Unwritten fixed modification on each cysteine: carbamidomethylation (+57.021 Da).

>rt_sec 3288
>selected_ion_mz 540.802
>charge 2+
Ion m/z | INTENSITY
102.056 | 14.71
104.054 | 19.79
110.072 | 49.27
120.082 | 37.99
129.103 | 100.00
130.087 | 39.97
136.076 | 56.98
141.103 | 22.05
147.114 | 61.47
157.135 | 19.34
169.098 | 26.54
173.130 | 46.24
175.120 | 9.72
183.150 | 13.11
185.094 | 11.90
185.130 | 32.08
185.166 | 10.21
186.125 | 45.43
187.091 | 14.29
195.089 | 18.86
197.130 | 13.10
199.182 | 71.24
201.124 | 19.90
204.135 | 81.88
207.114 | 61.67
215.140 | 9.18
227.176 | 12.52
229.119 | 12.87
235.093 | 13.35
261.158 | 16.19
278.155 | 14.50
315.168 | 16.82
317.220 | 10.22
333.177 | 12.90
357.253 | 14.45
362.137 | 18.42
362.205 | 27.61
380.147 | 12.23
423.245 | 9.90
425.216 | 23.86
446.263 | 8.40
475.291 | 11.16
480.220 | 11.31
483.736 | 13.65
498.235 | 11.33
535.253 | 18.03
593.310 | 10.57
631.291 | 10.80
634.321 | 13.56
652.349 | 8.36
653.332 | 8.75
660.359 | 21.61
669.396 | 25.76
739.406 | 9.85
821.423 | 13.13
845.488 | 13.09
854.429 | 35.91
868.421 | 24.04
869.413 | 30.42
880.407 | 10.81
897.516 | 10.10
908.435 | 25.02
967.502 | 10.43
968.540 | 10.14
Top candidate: IIDTYITNK
Est. probability: 99%
PTMs: none
Chemical formula: C49H81N11O16
Monoisotopic mass: 1079.5863 Da
Bonds covered: 6 of 8
Protein match: Thioredoxin domain-containing protein (CAALFM_CR03000CA, A0A1D8PSD5)
Organism: Candida albicans
Residues the ladder does not order: T4-Y5
Assignments: 147.114 -> y1+ | 261.158 -> y2+ | 362.205 -> y3+ | 475.291 -> y4+ | 739.406 -> y6+ | 854.429 -> y7+ | 227.176 -> b2+ | 129.103 -> y1-H2O+ | 130.087 -> y1-NH3+ | 199.182 -> a2+ | 362.137 -> internal-DTY-H2O | 380.147 -> internal-DTY | 136.076 -> Y immonium

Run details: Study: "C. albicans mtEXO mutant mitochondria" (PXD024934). Sampled organism(s): Candida albicans. The sample: material: isolated mitochondria; extract: FASP trypsin digest. Digestion: trypsin. The peptide ions were fragmented by HCD; the mass spectrometer was LTQ Orbitrap Elite.